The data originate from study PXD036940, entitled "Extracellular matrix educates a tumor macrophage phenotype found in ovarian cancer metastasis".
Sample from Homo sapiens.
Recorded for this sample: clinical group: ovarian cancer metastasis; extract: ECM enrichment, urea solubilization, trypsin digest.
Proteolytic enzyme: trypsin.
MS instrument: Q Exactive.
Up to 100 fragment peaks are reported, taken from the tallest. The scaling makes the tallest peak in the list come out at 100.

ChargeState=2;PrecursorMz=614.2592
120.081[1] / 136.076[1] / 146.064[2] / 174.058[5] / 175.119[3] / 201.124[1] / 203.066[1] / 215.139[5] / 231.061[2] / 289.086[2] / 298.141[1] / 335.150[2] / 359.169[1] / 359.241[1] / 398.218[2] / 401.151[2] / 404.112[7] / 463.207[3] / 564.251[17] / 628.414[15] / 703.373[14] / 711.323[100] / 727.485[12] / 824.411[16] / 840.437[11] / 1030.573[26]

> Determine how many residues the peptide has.
The peptide has 9 residues.

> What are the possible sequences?
[Acetyl]-MDDIFTQC[Carbamidomethyl]R
Confidence in the match: 99%

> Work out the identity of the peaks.
ion	m/z
y5	711.323
y4	564.251
y6	824.411
b3	404.112
b1	174.058
y3	463.207
y1	175.119
b2	289.086
DD internal	231.061
a1	146.064
y2	335.150
DD-28 internal	203.066
imm F	120.081

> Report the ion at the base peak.
That peak, m/z 711.323, is y5: the last 5 residues (FTQCR), charge 1+.

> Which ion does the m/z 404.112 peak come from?
m/z 404.112 represents b3, namely the first 3 residues (MDD), charge 1+.

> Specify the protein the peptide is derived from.
Scaffold protein ILK (ILK, Q13418), residues 1 to 9.